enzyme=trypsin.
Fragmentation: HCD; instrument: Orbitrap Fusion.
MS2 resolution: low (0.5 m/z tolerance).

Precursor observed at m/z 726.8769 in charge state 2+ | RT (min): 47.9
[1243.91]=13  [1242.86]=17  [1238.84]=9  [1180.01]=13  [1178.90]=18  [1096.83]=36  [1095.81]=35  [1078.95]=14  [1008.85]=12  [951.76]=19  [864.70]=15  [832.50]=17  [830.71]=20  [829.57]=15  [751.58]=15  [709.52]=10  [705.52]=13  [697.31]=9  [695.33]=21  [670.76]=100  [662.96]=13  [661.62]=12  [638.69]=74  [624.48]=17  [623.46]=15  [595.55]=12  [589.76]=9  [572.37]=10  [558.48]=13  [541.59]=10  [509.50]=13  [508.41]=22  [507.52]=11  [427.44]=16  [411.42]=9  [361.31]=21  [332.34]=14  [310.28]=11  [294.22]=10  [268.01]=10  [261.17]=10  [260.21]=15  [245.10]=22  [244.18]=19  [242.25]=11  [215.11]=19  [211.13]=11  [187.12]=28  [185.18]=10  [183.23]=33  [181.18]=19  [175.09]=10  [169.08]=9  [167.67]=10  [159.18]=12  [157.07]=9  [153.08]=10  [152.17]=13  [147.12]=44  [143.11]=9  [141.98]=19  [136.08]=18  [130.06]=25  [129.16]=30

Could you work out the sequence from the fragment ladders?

Precursor m/z = 726.8769, charge = 2+, neutral mass = 1451.739 Da.

Take water plus a proton (19.018) as the start and read the y series from the C-terminus:
y1 147.12: +128.10 = K/Q
y2 260.21: +113.09 = L/I
y3 361.31: +101.10 = T
y4 508.41: +147.10 = F
y5 623.46: +115.05 = D
y6 751.58: +128.12 = K/Q
y7 864.70: +113.12 = L/I
y8 951.76: +87.06 = S
y10 1095.81: +144.05 = a mass that would fit G + S
y11 1242.86: +147.05 = maybe F, or M(+15.99)
Spacing between the final y ion and MH+: 209.89 = a mass that would fit L/I + P

b ladder, starting at 1.007 for a proton, read from the N-terminus:
b2 211.13: +210.12 = a mass that would fit L/I + P
b? 830.71: +619.58 = residues left unassigned

What the steps support is [210.12 Da][147.05 Da][144.05 Da]SL(K/Q)DFTL(K/Q); they leave the rest open. Any L could be I.

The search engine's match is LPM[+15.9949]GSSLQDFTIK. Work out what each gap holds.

Gap 210.12 -> LP (210.137)
Gap 147.05 -> M[+15.9949] (147.035)
Gap 144.05 -> GS (144.053)
Calculated mass 1451.733 Da; observed 1451.739 Da.

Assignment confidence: 99%
What each peak is:
  670.76 y12++
  147.12 y1
  1095.81 y10
  183.23 a2
  129.16 y1-H2O
  508.41 y4
  361.31 y3
  830.71 b8
  951.76 y8
  1242.86 y11
  623.46 y5
  751.58 y6
  260.21 y2
  864.70 y7
  1243.91 y11 isotope
  211.13 b2